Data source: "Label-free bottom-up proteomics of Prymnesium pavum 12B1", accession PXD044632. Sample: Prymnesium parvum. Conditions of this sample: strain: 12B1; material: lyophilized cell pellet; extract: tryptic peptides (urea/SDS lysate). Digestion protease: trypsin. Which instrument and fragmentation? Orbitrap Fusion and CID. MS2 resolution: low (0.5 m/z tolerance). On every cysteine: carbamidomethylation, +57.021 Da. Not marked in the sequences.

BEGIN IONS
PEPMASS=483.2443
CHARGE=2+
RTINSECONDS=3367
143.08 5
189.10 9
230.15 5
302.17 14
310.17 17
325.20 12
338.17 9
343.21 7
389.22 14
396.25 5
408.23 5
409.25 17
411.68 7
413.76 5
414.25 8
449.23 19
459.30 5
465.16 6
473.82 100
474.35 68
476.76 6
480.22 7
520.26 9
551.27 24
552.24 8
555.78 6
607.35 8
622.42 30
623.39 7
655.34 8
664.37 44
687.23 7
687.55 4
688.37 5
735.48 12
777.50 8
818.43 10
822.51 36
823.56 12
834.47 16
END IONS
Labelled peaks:
| m/z | ion |
|---|---|
| 408.23 | y_4 |
| 607.35 | y_6 +AQ |
| 664.37 | y_7 +G |
| 777.50 | y_8 +I |
| 389.22 | y_8 2+ |
| 834.47 | y_9 +G |
| 189.10 | b_2 +MG |
| 302.17 | b_3 +I |
| 687.23 | b_7-H2O |
| 473.82 | precursor-H2O 2+ |
Putative peptide: MGIGAQFGGK (99%)
PTMs: none; Calculated monoisotopic mass: 964.4800 Da; Mass error: -6.2 ppm; Backbone bonds with an ion: 5 of 9; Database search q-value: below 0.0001; Protein's organism: Prymnesium parvum